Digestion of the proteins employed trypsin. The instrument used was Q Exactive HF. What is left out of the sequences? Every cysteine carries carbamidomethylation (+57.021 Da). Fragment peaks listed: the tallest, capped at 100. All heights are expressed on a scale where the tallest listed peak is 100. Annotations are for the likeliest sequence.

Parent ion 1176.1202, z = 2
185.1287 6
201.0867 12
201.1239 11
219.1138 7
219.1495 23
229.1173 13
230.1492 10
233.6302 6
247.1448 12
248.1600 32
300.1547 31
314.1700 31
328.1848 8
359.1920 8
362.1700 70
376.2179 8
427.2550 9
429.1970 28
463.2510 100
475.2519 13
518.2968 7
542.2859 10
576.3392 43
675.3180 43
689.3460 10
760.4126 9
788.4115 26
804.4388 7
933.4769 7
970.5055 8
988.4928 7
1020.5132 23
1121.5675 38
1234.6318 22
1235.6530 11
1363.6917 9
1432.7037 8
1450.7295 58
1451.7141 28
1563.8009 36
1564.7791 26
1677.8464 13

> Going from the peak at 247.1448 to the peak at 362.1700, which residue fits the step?
The residue matching the gap of 115.0252 is aspartate (D), residue mass 115.0269.

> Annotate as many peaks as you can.
248.1600,y2
376.2179,y3
463.2510,y4
576.3392,y5
804.4388,y7
933.4769,y8
1020.5132,y9
1121.5675,y10
1234.6318,y11
1363.6917,y12
1450.7295,y13
1563.8009,y14
247.1448,b2
362.1700,b3
475.2519,b4
788.4115,b7
230.1492,y2-H2O
359.1920,y3-NH3
1432.7037,y13-H2O
970.5055,b9-H2O
219.1495,a2
185.1287,int. LA
201.0867,int. AE
201.1239,int. IS
229.1173,int. DL
300.1547,int. DLA
314.1700,int. LAE
328.1848,int. VDL
427.2550,int. LAEI
429.1970,int. DLAE

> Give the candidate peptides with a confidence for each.
1. FVDLAEIISELTSEEVISQTK - 0.99

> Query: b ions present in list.
b2, b3, b4 and b7.